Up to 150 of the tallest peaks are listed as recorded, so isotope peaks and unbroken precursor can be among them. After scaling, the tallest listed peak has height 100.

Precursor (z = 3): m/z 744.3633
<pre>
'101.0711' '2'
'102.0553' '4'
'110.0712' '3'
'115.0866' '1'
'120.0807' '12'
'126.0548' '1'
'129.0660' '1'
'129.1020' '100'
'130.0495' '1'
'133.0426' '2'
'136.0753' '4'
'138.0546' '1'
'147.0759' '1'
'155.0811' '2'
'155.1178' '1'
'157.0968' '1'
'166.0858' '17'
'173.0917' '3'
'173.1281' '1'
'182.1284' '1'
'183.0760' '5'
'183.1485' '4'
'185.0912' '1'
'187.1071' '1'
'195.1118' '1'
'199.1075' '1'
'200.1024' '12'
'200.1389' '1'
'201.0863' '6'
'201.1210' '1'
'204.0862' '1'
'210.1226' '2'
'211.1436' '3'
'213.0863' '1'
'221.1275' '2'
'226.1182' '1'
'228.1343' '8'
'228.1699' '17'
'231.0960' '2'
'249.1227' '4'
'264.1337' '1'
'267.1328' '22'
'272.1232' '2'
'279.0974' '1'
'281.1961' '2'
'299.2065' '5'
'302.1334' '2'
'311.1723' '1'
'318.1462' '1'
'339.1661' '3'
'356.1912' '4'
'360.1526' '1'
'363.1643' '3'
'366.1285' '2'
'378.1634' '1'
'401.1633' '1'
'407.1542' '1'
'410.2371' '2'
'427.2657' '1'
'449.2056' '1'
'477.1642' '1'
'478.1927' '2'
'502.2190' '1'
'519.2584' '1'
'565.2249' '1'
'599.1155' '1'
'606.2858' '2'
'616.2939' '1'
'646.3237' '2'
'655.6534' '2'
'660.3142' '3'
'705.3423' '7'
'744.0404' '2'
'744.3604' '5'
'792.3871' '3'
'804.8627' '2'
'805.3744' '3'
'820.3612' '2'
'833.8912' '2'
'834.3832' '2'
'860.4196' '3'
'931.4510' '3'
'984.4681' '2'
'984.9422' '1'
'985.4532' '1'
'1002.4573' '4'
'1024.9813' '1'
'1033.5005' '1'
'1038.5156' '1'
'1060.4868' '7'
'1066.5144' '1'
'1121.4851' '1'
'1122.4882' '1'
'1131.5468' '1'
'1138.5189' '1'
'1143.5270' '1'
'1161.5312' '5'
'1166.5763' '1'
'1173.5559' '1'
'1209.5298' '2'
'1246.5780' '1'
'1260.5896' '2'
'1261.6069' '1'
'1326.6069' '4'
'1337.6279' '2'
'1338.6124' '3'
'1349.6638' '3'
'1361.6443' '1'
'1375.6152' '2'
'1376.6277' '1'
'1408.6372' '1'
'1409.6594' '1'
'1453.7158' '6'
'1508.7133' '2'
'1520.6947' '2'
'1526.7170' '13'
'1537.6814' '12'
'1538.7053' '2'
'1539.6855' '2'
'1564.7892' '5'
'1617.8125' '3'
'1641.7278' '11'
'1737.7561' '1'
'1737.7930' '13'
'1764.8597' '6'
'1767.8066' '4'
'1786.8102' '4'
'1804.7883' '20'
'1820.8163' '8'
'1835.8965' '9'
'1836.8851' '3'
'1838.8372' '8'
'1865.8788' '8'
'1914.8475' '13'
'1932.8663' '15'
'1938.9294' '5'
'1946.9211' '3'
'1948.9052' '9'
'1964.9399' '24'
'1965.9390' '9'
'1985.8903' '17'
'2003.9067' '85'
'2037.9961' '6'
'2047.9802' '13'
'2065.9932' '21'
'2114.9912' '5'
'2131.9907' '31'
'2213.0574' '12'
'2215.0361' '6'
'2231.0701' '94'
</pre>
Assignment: VKAQYDSIC(cam)QRSKAEAETF
Estimated probability: 99%
Alternatives: none found
Elemental formula: C95H151N27O33S | Precursor error: -0.3 ppm | Share of listed intensity explained: 62% | Measured neutral mass: 2230.068 Da | Residues the ladder does not order: S12-K13, A14-E15
Annotated peaks: 101.0711 = imm Q, 102.0553 = imm E, 120.0807 = imm F, 133.0426 = imm C(cam), 136.0753 = imm Y, 166.0858 = y1, 173.0917 = internal AE-CO, 173.1281 = internal SI-CO, 183.0760 = internal AE-H2O, 200.1024 = internal AQ, 200.1389 = internal KA, 201.0863 = internal AE, 201.1210 = internal SI, 211.1436 = b2-NH3, 213.0863 = internal ET-H2O, 228.1699 = b2, 231.0960 = internal ET, 249.1227 = y2-H2O, 267.1328 = y2, 272.1232 = internal AEA, 279.0974 = internal YD, 281.1961 = b3-H2O, 299.2065 = b3, 302.1334 = internal AET, 363.1643 = internal AQY, 366.1285 = internal YDS, 378.1634 = y3-H2O, 401.1633 = internal AEAE, 407.1542 = internal QYD, 410.2371 = b4-NH3, 427.2657 = b4, 449.2056 = y4-H2O, 478.1927 = internal AQYD, 744.3604 = p+++, 792.3871 = b7, 1002.4573 = y17++, 1024.9813 = b18-NH3++, 1033.5005 = b18++, 1038.5156 = y9, 1066.5144 = y18++, 1166.5763 = y10, 1326.6069 = y11, 1349.6638 = b11, 1508.7133 = y13-H2O, 1526.7170 = y13, 1564.7892 = b13, 1617.8125 = b14-H2O, 1641.7278 = y14, 1764.8597 = b15, 1786.8102 = y15-H2O, 1835.8965 = b16, 1836.8851 = b16 iso1, 1914.8475 = y16-H2O, 1932.8663 = y16, 1946.9211 = b17-H2O, 1964.9399 = b17, 1965.9390 = b17 iso1, 1985.8903 = y17-H2O, 2003.9067 = y17, 2037.9961 = a18, 2047.9802 = b18-H2O, 2065.9932 = b18, 2114.9912 = y18-NH3, 2131.9907 = y18, 2231.0701 = p

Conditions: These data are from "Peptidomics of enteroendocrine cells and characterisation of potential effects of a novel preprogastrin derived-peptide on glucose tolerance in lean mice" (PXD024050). The sample was taken from Mus musculus. Enzyme field: none; sample not digested. Mass spectrometer: Q Exactive.